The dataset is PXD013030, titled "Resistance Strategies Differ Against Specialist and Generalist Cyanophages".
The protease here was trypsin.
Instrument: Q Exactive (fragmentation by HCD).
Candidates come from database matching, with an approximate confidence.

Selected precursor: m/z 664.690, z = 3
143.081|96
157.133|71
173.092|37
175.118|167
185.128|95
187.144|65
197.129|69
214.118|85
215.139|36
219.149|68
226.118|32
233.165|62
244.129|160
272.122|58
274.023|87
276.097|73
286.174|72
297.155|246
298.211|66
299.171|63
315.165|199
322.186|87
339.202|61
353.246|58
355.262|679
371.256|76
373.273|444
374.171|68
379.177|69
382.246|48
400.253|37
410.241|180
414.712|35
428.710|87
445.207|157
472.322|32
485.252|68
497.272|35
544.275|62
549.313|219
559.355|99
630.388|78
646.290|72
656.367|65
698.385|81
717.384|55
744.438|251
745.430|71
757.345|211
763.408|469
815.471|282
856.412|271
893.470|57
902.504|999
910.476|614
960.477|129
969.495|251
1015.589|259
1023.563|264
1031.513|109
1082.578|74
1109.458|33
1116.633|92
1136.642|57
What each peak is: y7 = 910.48, y6 = 763.41, b7 = 856.41, y8 = 1023.56, b8 = 969.50, y4 = 549.31, b6 = 757.35, y1 = 175.12, a2 = 244.13, y2 = 322.19, b7(2+) = 428.71, b9 = 1082.58, b6(2+) = 379.18, b8(2+) = 485.25, b2 = 272.12, y9 = 1136.64
Hits:
* [+57.0215]-DVNKQDVLLFVDNIFR: less likely, 35%
* D[+57.0215]VNKQDVLLFVDNIFR: less likely, 25%
* anything else: about even, 40%
Positional isomers that this scan does not fully resolve.